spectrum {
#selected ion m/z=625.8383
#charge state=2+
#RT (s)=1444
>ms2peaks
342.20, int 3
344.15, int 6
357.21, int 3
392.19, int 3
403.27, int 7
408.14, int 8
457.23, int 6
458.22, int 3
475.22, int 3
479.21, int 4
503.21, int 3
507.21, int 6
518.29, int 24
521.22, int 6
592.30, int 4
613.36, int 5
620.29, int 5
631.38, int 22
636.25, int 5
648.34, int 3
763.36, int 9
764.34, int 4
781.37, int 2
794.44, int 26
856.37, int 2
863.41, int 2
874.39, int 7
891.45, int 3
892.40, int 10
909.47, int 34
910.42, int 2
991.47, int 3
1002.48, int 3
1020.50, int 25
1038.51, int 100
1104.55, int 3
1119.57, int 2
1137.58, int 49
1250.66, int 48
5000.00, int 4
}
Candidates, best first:
#1 IVEDYIDKQK (almost certain)
Modifications: none
Elemental formula: C56H91N13O19
Theoretical neutral mass: 1249.6554 Da
Precursor mass error: +5.3 ppm
Explained intensity: 83%
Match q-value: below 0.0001
Protein: GCS light chain (EDS130_LOCUS7041, A0A813W2F6)
Residues: 165-174
Order taken from the database: K8-Q9
Peaks accounted for: b3 at 342.20, internal VED at 344.15, internal IDK at 357.21, y3 at 403.27, internal EDY at 408.14, b4 at 457.23, internal VEDY at 507.21, y4 at 518.29, internal EDYI at 521.22, a5 at 592.30, b5 at 620.29, y5 at 631.38, y6 at 794.44, y7-H2O at 891.45, y7 at 909.47, y8-H2O at 1020.50, y8 at 1038.51, b9 at 1104.55, y9-H2O at 1119.57, y9 at 1137.58, precursor at 1250.66

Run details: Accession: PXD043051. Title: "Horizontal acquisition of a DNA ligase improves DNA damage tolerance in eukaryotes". Species of origin: Adineta vaga. Sample details: material: whole animal soluble protein extract. Proteins were subjected to digestion with trypsin. The data come from timsTOF Pro.